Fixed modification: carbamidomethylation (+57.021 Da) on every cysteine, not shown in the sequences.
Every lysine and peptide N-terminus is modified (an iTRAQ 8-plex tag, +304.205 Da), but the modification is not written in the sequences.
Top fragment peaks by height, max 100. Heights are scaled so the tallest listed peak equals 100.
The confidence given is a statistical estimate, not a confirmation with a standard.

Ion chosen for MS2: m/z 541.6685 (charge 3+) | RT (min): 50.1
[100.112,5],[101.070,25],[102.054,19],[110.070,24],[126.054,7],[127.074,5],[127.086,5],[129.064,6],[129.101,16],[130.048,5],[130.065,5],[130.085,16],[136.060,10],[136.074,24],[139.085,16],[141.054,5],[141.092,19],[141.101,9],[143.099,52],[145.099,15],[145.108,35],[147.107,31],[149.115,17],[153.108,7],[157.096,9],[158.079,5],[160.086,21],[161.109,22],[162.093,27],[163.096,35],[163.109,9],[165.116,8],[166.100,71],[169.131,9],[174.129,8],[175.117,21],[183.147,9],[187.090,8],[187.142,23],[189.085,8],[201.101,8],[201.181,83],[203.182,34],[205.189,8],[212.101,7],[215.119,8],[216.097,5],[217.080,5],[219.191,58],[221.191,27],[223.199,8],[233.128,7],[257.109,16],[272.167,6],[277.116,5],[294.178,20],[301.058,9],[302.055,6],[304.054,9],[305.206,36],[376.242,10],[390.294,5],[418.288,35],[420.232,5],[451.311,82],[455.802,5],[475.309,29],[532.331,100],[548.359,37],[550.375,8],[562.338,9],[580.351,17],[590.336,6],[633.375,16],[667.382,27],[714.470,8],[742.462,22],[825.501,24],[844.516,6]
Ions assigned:
451.311: y1 +K
580.351: y2 +E
667.382: y3 +S
418.288: b1 +L
475.309: b2 +G
532.331: b3 +G
742.462: b5 +PL
562.338: y2-H2O
825.501: b6-H2O
390.294: a1
714.470: a5
212.101: internal GGP
102.054: imm E
305.206: whole tag
Top hit: LGGPLTLSEK
Chance of being right: 99%
Modified residues: only the fixed ones | Molecular formula: C59[13C]14H127N17[15N]2O21 | Theoretical neutral mass: 1621.9864 Da | Precursor error: -1.7 ppm | Bonds covered: 7 of 9 | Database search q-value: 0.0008 | Protein: Aconitate hydratase, mitochondrial (mAcon2, Q8T4D6) | Residues: 57-66 | Organism: Drosophila melanogaster

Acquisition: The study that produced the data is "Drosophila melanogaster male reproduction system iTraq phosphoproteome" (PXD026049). organism=Drosophila melanogaster. Conditions of this sample: material: male reproductive system (testis, accessory gland, ejaculatory duct, ejaculatory bulb); extract: TiO2 phosphopeptide enrichment; mixed conditions: Wolbachia wMel-infected and uninfected males, 3 replicates each. Enzymatic digestion was performed using trypsin. The measurements used Q Exactive HF as the mass spectrometer and HCD for fragmentation.